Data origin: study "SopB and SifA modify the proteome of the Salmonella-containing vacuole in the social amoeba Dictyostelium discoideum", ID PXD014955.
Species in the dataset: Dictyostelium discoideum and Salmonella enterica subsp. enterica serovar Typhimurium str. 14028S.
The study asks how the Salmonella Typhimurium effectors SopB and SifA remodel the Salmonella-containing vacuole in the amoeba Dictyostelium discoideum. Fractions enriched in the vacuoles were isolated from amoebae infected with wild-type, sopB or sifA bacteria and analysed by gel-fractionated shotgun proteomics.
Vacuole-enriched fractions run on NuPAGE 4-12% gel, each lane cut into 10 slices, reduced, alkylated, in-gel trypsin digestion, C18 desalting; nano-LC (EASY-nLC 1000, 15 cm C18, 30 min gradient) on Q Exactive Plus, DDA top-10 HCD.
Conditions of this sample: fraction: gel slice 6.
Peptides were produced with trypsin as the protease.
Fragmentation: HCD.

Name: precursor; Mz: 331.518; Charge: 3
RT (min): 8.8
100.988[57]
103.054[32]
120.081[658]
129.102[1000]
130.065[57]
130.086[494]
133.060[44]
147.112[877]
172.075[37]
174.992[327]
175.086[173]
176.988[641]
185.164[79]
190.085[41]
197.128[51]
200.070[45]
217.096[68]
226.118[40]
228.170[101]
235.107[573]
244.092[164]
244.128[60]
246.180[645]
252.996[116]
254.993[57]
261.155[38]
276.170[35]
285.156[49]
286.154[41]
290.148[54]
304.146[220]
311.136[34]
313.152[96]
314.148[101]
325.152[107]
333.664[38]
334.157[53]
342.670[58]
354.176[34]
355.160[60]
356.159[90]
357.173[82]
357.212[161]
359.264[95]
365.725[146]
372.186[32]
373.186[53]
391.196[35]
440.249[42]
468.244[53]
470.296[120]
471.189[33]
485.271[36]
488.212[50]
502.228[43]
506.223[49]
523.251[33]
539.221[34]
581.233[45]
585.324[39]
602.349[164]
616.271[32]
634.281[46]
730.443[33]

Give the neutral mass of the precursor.
Applying (m/z − 1.00728) × 3 yields 991.532 Da.

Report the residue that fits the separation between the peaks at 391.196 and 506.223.
The gap comes to 115.027. The residue that fits is aspartate (D), residue mass 115.027.

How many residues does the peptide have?
It has 8 residues.

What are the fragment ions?
120.081 -> Imm-F; 129.102 -> y1-H2O; 130.086 -> y1-NH3; 147.112 -> y1; 228.170 -> y2-H2O; 235.107 -> a2; 244.092 -> internal DQ; 244.128 -> internal KD; 246.180 -> y2; 276.170 -> internal FK; 357.173 -> internal DQI; 357.212 -> y6-NH3^2; 359.264 -> y3; 365.725 -> y6^2; 372.186 -> internal KDQ; 373.186 -> b3-H2O; 391.196 -> b3; 470.296 -> y4-NH3; 485.271 -> internal KDQI; 488.212 -> b4-H2O; 506.223 -> b4; 585.324 -> y5-NH3; 602.349 -> y5; 616.271 -> b5-H2O; 634.281 -> b5; 730.443 -> y6

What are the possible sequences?
1) DFKDQIVK (almost certain)

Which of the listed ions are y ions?
y1, y2, y3, y5 and y6.

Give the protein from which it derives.
Proliferation-associated protein A (prlA, Q1ZXG4, Dictyostelium discoideum), residues 268 to 275.

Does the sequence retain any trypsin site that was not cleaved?
Total missed: 1 (after K3).